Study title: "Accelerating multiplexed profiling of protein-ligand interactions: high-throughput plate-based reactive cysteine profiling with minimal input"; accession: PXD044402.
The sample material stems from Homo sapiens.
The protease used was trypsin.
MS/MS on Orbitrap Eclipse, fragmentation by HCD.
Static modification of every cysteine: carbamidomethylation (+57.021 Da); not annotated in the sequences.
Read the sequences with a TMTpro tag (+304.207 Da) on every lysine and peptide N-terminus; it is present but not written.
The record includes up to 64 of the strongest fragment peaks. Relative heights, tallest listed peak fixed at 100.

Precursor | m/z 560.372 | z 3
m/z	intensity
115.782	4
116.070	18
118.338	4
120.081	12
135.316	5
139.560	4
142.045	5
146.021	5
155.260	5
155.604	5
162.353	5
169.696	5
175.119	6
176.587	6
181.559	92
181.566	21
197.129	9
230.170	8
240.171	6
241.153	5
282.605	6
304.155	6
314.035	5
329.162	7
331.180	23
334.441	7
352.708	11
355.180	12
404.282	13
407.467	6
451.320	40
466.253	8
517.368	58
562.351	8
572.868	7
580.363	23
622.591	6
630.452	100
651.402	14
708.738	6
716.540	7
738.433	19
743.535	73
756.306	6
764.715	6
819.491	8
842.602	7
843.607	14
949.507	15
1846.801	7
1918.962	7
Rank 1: VLILVVSAEK, confident, 99%
Mods: only the fixed ones
Elemental formula: C66[13C]14H141N13[15N]4O20
Theoretical neutral mass: 1678.0890 Da
Bond coverage: 9 of 9
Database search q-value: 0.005
Protein: Diphosphomevalonate decarboxylase (MVD, P53602)
Location: 197-206
Order not fixed by the main ion series: none
Annotated peaks: 451.320 [y1], 580.363 [y2], 651.402 [y3], 738.433 [y4], 404.282 [b1], 517.368 [b2], 630.452 [b3], 743.535 [b4], 842.602 [b5], 562.351 [y2-H2O], 819.491 [y5-H2O], 572.868 [y8-H2O++]